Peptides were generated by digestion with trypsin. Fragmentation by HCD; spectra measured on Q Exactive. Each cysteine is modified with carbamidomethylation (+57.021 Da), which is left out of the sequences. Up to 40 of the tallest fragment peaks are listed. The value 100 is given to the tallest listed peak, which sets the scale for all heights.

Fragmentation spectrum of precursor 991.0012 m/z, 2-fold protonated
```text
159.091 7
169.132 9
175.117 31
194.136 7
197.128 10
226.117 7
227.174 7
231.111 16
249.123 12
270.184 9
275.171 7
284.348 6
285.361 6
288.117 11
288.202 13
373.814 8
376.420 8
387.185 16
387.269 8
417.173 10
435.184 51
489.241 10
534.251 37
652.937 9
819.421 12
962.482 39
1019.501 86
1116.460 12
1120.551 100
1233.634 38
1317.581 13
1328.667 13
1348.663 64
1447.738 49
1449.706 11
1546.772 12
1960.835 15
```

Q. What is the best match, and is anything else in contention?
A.
1) FTADVVDLTGGSSSQEVLR 99%

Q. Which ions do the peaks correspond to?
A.
  175.117 y1
  231.111 b2-H2O
  249.123 b2
  288.117 TAD internal
  288.202 y2
  387.185 TADV internal
  387.269 y3
  417.173 b4-H2O
  435.184 b4
  534.251 b5
  962.482 b9
  1019.501 b10
  1120.551 y11
  1233.634 y12
  1348.663 y13
  1447.738 y14

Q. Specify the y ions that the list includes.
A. y1, y2, y3, y11, y12, y13 and y14.